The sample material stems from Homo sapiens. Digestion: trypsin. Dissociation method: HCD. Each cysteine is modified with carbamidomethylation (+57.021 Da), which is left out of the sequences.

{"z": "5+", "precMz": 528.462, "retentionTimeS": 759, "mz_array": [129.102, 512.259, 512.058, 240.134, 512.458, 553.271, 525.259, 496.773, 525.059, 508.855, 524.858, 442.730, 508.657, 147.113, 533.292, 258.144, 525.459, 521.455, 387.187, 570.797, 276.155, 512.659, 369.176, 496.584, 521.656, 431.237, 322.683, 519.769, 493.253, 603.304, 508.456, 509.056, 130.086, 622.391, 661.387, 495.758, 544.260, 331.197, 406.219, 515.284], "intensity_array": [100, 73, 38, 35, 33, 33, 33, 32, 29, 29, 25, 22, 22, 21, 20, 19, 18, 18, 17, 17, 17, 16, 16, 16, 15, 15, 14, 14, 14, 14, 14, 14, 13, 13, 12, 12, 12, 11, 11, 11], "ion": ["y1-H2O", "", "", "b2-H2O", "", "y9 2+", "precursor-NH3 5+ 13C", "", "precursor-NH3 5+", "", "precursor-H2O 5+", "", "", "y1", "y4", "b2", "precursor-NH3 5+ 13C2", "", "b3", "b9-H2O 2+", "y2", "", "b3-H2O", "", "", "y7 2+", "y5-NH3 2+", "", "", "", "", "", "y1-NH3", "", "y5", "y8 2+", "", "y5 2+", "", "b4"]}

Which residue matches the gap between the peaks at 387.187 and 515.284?
Observed difference: 128.097. Matching residue: lysine (K). Residue mass: 128.095.

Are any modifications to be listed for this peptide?
Reportable modification: yes; oxidation on M10.

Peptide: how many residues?
Residues: 21.

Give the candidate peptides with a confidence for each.
EKEKKEEEKM[Oxidation]EVDEAEKKEEK
Probability correct: 99%

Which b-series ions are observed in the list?
b2, b3 and b4.